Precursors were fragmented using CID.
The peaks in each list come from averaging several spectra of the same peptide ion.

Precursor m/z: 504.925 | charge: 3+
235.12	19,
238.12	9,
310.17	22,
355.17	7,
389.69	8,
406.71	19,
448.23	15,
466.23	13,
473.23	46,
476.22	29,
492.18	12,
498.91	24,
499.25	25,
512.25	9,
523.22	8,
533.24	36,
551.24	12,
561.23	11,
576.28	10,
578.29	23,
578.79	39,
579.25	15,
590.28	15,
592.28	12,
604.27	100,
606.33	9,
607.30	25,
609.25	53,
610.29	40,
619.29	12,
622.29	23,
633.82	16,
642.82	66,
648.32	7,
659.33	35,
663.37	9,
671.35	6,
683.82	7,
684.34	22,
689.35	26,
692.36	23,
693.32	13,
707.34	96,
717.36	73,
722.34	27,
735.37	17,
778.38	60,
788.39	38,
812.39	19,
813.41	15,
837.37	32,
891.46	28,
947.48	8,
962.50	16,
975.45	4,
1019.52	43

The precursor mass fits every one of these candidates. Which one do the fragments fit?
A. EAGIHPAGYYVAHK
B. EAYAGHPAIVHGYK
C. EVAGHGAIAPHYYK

C, i.e. EVAGHGAIAPHYYK.

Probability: 99%
Assignments:
- y2, 310.17
- y3, 473.23
- y4, 610.29
- y5, 707.34
- y6, 778.38
- y6 2+, 389.69
- y7, 891.46
- y8, 962.50
- y9, 1019.52
- y10 2+, 578.79
- y11 2+, 607.30
- y12 2+, 642.82
- y13 2+, 692.36
- b6, 551.24
- b7, 622.29
- b8, 735.37
- b13 2+, 683.82
- y4-H2O, 592.28
- b5-H2O, 476.22
- b6-H2O, 533.24
- b7-H2O, 604.27
- b8-H2O, 717.36
- b9-H2O, 788.39
- precursor-H2O 3+, 498.91
- precursor-NH3 3+, 499.25
- int(PH), 235.12
- int(PHYY), 561.23